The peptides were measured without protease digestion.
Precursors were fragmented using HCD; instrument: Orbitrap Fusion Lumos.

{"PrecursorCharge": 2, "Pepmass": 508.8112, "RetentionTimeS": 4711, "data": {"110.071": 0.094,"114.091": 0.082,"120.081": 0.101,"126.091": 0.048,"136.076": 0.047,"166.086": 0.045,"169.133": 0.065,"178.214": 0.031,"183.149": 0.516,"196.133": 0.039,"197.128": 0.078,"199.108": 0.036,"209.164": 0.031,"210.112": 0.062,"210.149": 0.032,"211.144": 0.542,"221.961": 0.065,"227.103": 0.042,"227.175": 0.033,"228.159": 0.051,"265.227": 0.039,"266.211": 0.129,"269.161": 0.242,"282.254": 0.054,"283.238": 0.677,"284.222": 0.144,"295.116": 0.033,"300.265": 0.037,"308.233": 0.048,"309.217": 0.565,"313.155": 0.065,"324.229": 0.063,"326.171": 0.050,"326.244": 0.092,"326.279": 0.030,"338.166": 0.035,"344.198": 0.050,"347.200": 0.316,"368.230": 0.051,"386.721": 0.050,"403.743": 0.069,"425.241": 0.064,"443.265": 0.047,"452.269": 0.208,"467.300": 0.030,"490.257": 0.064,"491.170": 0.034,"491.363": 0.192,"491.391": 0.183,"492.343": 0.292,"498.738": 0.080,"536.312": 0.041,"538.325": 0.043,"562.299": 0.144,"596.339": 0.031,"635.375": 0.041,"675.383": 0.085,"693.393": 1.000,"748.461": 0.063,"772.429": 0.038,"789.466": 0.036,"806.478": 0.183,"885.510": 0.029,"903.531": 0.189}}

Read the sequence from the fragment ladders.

With a charge of 2+, the precursor at m/z 508.8112 amounts to 1015.608 Da as a neutral molecule.

The y series is read from the C-terminus and starts from water plus a proton (19.018):
y2 269.161: +250.143 = perhaps H + L/I (order unknown)
y3 368.230: +99.069 = V
y4 467.300: +99.070 = V
y5 596.339: +129.039 = E
y6 693.393: +97.054 = P
y7 806.478: +113.085 = L/I
y8 903.531: +97.053 = P
Mass difference, last y ion to MH+: 113.08 = L/I

Start at 1.007 (a proton) and follow the b series from the N-terminus:
b2 211.144: +210.137 = perhaps L/I + P (order unknown)
b3 324.229: +113.085 = L/I
b ion 748.461: +424.232 = residues not identified by this step
What remains between the final b ion and the whole peptide (MH+, less water)? 250.14 = perhaps H + L/I (order unknown)

These steps get as far as LPLPEVV<gap 250.143>, leaving the gaps open. Any L could be I.

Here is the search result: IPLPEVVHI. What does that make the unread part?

250.143: HI, 250.143 by calculation
The whole peptide comes to 1015.607 Da, against 1015.608 measured.

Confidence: 0.99
Marked peaks: 269.16 y2+, 368.23 y3+, 467.30 y4+, 596.34 y5+, 693.39 y6+, 347.20 y6++, 806.48 y7+, 403.74 y7++, 903.53 y8+, 452.27 y8++, 211.14 b2+, 324.23 b3+, 748.46 b7+, 443.27 b8++, 114.09 y1-H2O+, 675.38 y6-H2O+, 183.15 a2+, 199.11 int. PE-CO, 227.10 int. PE, 326.17 int. PEV, 425.24 int. PEVV, 536.31 int. PLPEV, 562.30 int. PEVVH, 635.38 int. PLPEVV, 110.07 H immonium